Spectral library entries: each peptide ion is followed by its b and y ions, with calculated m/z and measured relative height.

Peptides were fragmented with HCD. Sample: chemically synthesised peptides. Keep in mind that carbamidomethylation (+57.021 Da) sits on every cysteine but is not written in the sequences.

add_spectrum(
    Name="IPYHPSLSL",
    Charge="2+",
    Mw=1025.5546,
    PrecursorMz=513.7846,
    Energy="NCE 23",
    mz=np.array([110.071, 132.102, 211.144, 219.134, 332.218, 348.179, 404.721, 448.237, 457.243, 511.266, 516.303, 608.319, 653.362, 695.351, 808.435, 816.425, 895.467, 913.478]),
    intensity=np.array([10, 260, 70, 579, 40, 50, 100, 490, 999, 240, 280, 10, 20, 120, 400, 150, 300, 609]),
    assignment=["H immonium", "y1", "b2", "y2", "y3", "b6^2", "b7^2", "b8^2", "y8^2", "b4", "y5", "b5", "y6", "b6", "b7", "y7", "b8", "y8"]
)

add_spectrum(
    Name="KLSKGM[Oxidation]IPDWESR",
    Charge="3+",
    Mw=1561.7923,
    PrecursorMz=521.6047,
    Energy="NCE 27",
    mz=np.array([175.119, 242.186, 262.151, 289.140, 329.218, 331.189, 387.731, 391.194, 395.180, 436.257, 451.722, 457.313, 493.771, 577.273, 586.810, 617.798, 651.332, 661.314, 692.300, 717.856, 774.454, 789.353, 902.437, 1106.494]),
    intensity=np.array([20, 30, 210, 20, 20, 60, 290, 90, 919, 50, 30, 20, 110, 310, 20, 50, 50, 350, 220, 509, 160, 999, 30, 30]),
    assignment=["y1", "b2", "y2", "y4^2", "b3", "b6^2", "b7^2", "y3", "y6^2", "b8^2", "y7^2", "b4", "b9^2", "y4", "b10^2", "y10^2", "b11^2", "y11^2", "y5", "y12^2", "b7", "y6", "y7", "y9"]
)

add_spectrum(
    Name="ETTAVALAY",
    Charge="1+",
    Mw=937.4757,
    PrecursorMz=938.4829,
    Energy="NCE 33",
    mz=np.array([182.081, 231.098, 253.118, 332.145, 366.202, 403.182, 437.239, 502.251, 573.288, 686.372, 757.409]),
    intensity=np.array([95, 159, 270, 301, 32, 999, 32, 666, 761, 190, 48]),
    assignment=["y1", "b2", "y2", "b3", "y3", "b4", "y4", "b5", "b6", "b7", "b8"]
)

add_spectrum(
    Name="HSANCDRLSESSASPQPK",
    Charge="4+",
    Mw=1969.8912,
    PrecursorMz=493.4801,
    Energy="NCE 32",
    mz=np.array([147.113, 225.098, 235.142, 244.166, 278.658, 296.135, 372.224, 410.178, 421.172, 469.277, 477.714, 521.230, 556.309, 585.751, 627.346, 629.267, 672.784, 708.302, 714.378, 801.410]),
    intensity=np.array([120, 300, 290, 959, 130, 50, 40, 30, 150, 999, 220, 440, 829, 779, 440, 400, 400, 200, 160, 110]),
    assignment=["y1", "b2", "y4^2", "y2", "y5^2", "b3", "y3", "b4", "b7^2", "y4", "b8^2", "b9^2", "y5", "b10^2", "y6", "b11^2", "b12^2", "b13^2", "y7", "y8"]
)

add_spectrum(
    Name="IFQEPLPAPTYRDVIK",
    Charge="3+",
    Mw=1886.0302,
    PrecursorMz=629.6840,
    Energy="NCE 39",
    mz=np.array([147.113, 260.197, 261.160, 359.265, 389.218, 496.282, 518.261, 531.801, 580.327, 630.393, 636.869, 685.396, 793.457, 894.504, 991.557, 1062.594, 1159.647, 1272.731, 1369.784]),
    intensity=np.array([410, 130, 210, 40, 100, 559, 70, 120, 440, 90, 60, 50, 70, 70, 889, 210, 999, 60, 170]),
    assignment=["y1", "y2", "b2", "y3", "b3", "y8^2", "b4", "y9^2", "y10^2", "y5", "y11^2", "y12^2", "y6", "y7", "y8", "y9", "y10", "y11", "y12"]
)

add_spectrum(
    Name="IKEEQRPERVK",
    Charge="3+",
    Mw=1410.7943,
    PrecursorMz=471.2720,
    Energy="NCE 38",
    mz=np.array([147.113, 246.181, 392.719, 402.282, 456.772, 500.271, 521.294, 585.815, 628.378, 649.862]),
    intensity=np.array([30, 20, 60, 40, 240, 40, 160, 999, 160, 679]),
    assignment=["y1", "y2", "b6^2", "y3", "y7^2", "b4", "y8^2", "y9^2", "y5", "y10^2"]
)

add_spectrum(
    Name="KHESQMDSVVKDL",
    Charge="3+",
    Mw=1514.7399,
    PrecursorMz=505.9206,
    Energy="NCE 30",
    mz=np.array([132.102, 237.650, 241.622, 247.129, 266.161, 287.184, 305.651, 330.700, 371.171, 375.224, 388.213, 395.204, 428.685, 453.734, 472.201, 474.292, 482.236, 521.735, 571.269, 573.361, 610.294, 660.393, 692.830, 694.330, 741.335, 775.420, 856.362, 906.460, 943.394, 1042.462, 1141.531]),
    intensity=np.array([120, 20, 20, 180, 140, 80, 120, 30, 150, 739, 10, 130, 759, 30, 270, 999, 50, 80, 20, 270, 330, 500, 90, 30, 100, 420, 100, 90, 110, 40, 40]),
    assignment=["y1", "y4^2", "b4^2", "y2", "b2", "y5^2", "b5^2", "y6^2", "b6^2", "y3", "y7^2", "b3", "b7^2", "y8^2", "b8^2", "y4", "b4", "b9^2", "b10^2", "y5", "b5", "y6", "b12^2", "y12^2", "b6", "y7", "b7", "y8", "b8", "b9", "b10"]
)

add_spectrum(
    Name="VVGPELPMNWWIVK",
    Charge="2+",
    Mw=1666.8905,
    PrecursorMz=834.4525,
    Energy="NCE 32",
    mz=np.array([147.113, 199.144, 246.181, 256.166, 359.265, 482.261, 537.284, 545.345, 593.826, 595.345, 706.873, 731.424, 735.384, 845.467, 976.507, 1073.560, 1186.644, 1315.687, 1412.740, 1469.761]),
    intensity=np.array([50, 70, 70, 30, 50, 20, 60, 90, 40, 30, 50, 50, 20, 50, 50, 999, 130, 40, 30, 110]),
    assignment=["y1", "b2", "y2", "b3", "y3", "b5", "y8^2", "y4", "y9^2", "b6", "y11^2", "y5", "y12^2", "y6", "y7", "y8", "y9", "y10", "y11", "y12"]
)

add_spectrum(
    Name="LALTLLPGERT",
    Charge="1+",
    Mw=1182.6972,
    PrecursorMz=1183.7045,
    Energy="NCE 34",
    mz=np.array([185.128, 276.167, 298.213, 399.260, 512.344, 559.283, 625.428, 672.367, 785.452, 1064.646]),
    intensity=np.array([224, 597, 224, 999, 552, 686, 104, 119, 134, 313]),
    assignment=["b2", "y2", "b3", "b4", "b5", "y5", "b6", "y6", "y7", "b10"]
)

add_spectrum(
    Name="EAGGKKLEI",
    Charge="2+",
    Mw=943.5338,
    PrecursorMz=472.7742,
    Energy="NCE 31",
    mz=np.array([132.102, 201.087, 258.108, 261.145, 342.706, 372.734, 407.227, 408.253, 502.324, 571.320, 684.404, 687.440, 744.461, 813.446, 815.499]),
    intensity=np.array([729, 220, 50, 50, 60, 669, 999, 719, 210, 120, 330, 110, 639, 420, 120]),
    assignment=["y1", "b2", "b3", "y2", "b7^2", "y7^2", "b8^2", "y8^2", "y4", "b6", "b7", "y6", "y7", "b8", "y8"]
)

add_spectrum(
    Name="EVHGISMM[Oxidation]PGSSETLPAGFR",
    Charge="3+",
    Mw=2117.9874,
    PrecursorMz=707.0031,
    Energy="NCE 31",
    mz=np.array([175.119, 274.153, 423.199, 451.199, 536.283, 547.299, 609.809, 623.315, 660.383, 754.355, 761.430, 890.473, 901.391, 977.505, 1064.537, 1121.559, 1218.611]),
    intensity=np.array([130, 200, 120, 120, 140, 999, 200, 100, 240, 260, 380, 230, 519, 290, 210, 100, 160]),
    assignment=["y1", "y5^2", "b4", "b8^2", "b5", "y5", "y12^2", "b6", "y6", "b7", "y7", "y8", "b8", "y9", "y10", "y11", "y12"]
)

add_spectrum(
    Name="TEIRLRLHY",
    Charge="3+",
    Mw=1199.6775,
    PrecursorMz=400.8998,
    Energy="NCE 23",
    mz=np.array([182.081, 231.098, 485.801, 510.309, 550.322]),
    intensity=np.array([250, 42, 291, 999, 166]),
    assignment=["y1", "b2", "y7^2", "b8^2", "y8^2"]
)

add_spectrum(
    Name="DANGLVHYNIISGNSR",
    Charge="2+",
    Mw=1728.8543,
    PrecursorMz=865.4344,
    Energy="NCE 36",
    mz=np.array([175.119, 187.071, 262.151, 358.136, 376.194, 433.215, 471.220, 520.247, 570.288, 580.794, 630.328, 633.331, 707.347, 715.381, 746.416, 772.402, 860.458, 870.410, 984.453, 1023.522, 1097.537, 1160.581, 1210.621, 1259.649, 1372.733, 1429.755]),
    intensity=np.array([120, 110, 60, 669, 20, 110, 160, 320, 60, 250, 30, 320, 110, 30, 210, 20, 689, 60, 70, 999, 30, 939, 20, 350, 30, 60]),
    assignment=["y1", "b2", "y2", "b4", "y3", "y4", "b5", "y5", "b6", "y10^2", "y11^2", "y6", "b7", "y13^2", "y7", "y14^2", "y8", "b8", "b9", "y9", "b10", "y10", "b11", "y11", "y12", "y13"]
)

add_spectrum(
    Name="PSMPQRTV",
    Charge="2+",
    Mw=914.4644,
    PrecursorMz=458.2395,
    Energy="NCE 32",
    mz=np.array([118.086, 185.092, 300.677, 316.133, 366.197, 375.235, 503.294, 600.346, 731.387, 818.419]),
    intensity=np.array([10, 370, 90, 30, 20, 30, 50, 999, 290, 569]),
    assignment=["y1", "b2", "y5^2", "b3", "y6^2", "y3", "y4", "y5", "y6", "y7"]
)